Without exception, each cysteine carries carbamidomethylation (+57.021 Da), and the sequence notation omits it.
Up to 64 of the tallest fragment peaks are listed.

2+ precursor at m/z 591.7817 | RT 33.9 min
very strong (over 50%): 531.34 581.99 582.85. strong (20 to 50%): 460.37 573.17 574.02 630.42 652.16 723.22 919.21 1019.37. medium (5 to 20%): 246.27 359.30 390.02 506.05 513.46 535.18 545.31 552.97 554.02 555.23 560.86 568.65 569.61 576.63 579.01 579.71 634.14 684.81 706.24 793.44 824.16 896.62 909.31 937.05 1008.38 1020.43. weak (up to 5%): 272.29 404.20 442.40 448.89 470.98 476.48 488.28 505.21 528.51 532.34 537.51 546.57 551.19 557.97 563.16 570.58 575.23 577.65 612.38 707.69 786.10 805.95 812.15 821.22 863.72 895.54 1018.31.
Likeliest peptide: no peptide assigned

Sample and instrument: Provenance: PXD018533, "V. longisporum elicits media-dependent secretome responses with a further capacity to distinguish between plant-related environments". Sample from Verticillium longisporum. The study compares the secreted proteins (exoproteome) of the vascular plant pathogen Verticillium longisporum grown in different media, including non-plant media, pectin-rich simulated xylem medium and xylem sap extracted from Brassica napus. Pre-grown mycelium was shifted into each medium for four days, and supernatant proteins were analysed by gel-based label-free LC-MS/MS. Recorded for this sample: strain: Vl43; material: culture supernatant (exoproteome); medium: simulated xylem medium; time: 4 days in test medium after 4 days pre-culture. Cleavage enzyme: trypsin. Fragmentation by CID; spectra measured on LTQ Orbitrap Velos. Expect fragment mass errors of up to 0.5 m/z.